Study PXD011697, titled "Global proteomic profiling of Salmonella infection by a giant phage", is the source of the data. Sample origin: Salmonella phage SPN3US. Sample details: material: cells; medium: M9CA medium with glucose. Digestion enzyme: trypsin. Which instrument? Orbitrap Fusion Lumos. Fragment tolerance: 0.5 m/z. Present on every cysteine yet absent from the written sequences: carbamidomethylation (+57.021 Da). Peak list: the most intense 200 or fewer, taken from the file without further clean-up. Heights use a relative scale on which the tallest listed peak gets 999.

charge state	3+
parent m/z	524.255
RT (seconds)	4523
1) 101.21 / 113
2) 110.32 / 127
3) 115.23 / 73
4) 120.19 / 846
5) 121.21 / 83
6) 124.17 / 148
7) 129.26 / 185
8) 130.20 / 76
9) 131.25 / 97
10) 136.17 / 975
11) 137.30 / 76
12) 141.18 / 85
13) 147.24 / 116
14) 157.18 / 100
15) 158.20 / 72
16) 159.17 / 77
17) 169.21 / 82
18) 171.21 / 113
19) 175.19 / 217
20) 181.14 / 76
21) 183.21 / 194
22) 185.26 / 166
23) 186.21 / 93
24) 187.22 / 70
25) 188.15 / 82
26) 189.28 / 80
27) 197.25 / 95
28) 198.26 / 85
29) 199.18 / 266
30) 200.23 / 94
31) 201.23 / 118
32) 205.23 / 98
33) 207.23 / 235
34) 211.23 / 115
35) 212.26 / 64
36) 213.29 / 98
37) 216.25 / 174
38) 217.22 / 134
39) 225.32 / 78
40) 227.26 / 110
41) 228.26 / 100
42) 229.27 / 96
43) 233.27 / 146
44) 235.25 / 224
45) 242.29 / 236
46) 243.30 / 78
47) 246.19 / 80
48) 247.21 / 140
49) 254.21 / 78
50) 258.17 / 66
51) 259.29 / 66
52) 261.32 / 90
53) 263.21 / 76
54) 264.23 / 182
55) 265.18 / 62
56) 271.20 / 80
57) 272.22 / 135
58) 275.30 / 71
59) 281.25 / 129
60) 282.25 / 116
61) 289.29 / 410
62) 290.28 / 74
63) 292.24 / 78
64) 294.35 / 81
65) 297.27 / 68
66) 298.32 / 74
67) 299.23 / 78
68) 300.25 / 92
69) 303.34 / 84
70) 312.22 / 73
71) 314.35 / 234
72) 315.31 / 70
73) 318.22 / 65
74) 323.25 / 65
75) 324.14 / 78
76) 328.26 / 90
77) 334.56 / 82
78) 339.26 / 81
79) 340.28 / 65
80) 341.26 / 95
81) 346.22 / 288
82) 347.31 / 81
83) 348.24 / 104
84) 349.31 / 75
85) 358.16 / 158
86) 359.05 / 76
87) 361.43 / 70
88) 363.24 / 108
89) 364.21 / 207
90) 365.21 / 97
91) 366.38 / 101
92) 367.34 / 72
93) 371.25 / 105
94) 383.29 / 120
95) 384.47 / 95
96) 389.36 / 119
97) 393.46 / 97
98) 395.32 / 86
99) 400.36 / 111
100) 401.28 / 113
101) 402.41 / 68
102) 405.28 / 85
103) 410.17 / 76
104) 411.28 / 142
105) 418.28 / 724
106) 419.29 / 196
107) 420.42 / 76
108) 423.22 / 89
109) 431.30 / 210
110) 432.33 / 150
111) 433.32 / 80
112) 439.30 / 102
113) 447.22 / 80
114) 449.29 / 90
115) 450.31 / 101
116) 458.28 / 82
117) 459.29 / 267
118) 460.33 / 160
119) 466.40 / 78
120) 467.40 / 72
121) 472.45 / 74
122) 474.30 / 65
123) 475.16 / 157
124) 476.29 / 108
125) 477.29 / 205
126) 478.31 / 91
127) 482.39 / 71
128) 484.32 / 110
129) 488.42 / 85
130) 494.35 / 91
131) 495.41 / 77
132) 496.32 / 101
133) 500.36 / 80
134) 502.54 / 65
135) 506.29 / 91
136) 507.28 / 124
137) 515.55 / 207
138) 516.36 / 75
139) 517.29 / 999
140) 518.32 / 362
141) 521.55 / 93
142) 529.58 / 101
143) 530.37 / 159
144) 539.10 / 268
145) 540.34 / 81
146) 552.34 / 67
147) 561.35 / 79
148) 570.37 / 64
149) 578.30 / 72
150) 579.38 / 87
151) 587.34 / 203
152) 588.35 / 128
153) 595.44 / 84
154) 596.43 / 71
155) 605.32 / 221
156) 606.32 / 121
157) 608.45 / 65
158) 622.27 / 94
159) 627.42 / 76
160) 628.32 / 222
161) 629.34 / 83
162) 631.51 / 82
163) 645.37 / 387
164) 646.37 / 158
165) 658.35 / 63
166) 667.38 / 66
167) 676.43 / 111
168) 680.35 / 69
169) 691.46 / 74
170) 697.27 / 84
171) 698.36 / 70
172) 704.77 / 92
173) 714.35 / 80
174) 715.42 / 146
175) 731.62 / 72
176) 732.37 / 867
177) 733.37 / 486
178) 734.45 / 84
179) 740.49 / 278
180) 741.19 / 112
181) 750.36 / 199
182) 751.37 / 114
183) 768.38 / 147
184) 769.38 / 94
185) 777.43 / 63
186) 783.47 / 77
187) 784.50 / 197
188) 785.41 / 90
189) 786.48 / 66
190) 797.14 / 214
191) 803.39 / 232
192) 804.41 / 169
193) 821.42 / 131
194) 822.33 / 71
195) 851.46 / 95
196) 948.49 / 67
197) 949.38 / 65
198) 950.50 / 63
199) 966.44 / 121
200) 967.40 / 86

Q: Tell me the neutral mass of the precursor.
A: By the relation M = (m/z − 1.00728) × 3, M is 1569.743 Da.

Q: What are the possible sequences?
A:
  ESFLQYASQVENR (confidence 99%)

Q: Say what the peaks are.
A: Imm-F (120.19), Imm-Y (136.17), y1-H2O (157.18), y1 (175.19), y2-H2O (271.20), y2 (289.29), b3-H2O (346.22), b3 (364.21), y3 (418.28), y3 isotope (419.29), b4-H2O (459.29), b4 (477.29), y4 (517.29), y4 isotope (518.32), b5-H2O (587.34), b5 (605.32), y5 (645.37), y5 isotope (646.37), y6 (732.37), y6 isotope (733.37), b6 (768.38), b6 isotope (769.38), y7 (803.39), y8 (966.44), y8 isotope (967.40)

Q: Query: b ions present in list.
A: b3, b4, b5 and b6.

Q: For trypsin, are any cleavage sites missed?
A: No.